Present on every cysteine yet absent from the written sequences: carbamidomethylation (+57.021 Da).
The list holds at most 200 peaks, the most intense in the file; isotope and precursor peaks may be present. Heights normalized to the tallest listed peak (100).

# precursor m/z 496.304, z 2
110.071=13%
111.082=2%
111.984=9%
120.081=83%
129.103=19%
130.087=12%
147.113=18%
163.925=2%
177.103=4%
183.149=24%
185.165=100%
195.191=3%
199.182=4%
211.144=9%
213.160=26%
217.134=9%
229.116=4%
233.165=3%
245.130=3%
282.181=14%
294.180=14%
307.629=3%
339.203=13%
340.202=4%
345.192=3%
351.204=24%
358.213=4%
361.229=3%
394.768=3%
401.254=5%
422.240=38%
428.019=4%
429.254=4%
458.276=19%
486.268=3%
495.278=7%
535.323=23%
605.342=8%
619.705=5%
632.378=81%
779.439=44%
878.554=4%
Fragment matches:
- 147.113: y_1 +K
- 294.180: y_2 +F
- 351.204: y_3 +G
- 422.240: y_4 +A
- 535.323: y_5 +L
- 632.378: y_6 +P
- 779.439: y_7 +F
- 213.160: b_2 +VI
- 129.103: y_1-H2O
- 130.087: y_1-NH3
- 185.165: a_2
- 183.149: internal PL-CO
- 211.144: internal PL
- 217.134: internal FP-CO
- 245.130: internal FP
- 282.181: internal PLA
- 339.203: internal PLAG
- 358.213: internal IFP
- 486.268: internal PLAGF
- 120.081: imm(F)
Hits:
#1 VIFPLAGFK (99%)
Modified residues: none; Intensity explained: 83%; Backbone bonds with an ion: 7 of 8; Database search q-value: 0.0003

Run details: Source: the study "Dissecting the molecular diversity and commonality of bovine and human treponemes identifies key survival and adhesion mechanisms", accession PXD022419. Sample details: organism: Treponema pedis; material: cell pellet. Protease used: trypsin. Instrument = Q Exactive.